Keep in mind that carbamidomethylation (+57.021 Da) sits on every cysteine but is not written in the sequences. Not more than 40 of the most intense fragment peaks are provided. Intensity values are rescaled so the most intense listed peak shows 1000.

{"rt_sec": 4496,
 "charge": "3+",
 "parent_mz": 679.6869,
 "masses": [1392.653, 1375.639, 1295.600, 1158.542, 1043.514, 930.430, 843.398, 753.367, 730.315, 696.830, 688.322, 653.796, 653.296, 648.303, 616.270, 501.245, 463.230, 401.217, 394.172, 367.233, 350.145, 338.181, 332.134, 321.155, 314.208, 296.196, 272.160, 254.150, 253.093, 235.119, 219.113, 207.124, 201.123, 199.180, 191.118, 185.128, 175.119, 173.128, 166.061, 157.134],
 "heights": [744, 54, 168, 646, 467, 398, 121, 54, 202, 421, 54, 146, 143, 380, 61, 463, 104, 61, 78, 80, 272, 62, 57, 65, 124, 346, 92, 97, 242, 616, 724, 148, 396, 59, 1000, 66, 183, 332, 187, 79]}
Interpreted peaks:
175.119: y1
338.181: y2
501.245: y3
616.270: y4
730.315: y5
843.398: y6
930.430: y7
1043.514: y8
1158.542: y9
1295.600: y10
648.303: y10++
1392.653: y11
696.830: y11++
753.367: y12++
219.113: b2
321.155: y2-NH3
688.322: y11-NH3++
401.217: b4-H2O
191.118: a2
157.134: internal AL-CO
173.128: internal LS-CO
185.128: internal AL
201.123: internal LS
207.124: internal PH-CO
235.119: internal PH
253.093: internal HD
254.150: internal ALS-H2O
272.160: internal ALS
296.196: internal LSI-H2O
314.208: internal LSI
350.145: internal PHD
463.230: internal LPHD
Ranking:
1. FALSILPHDLSINDYYR, probability 0.99
Mods: none
Molecular formula: C95H141N23O27
Theoretical neutral mass: 2036.0367 Da
Intensity explained: 92%
Backbone bonds with an ion: 13 of 16
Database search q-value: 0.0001
Protein match: Hydroxyacylglutathione hydrolase (gloB, P0AC85)
Position in protein: 174-190
Taxon: Escherichia coli
Residues the ladder does not order: F1-A2, L3-I5

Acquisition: Taxonomy: Escherichia coli. Proteins were digested with trypsin. Spectra from Q Exactive, fragmentation method HCD.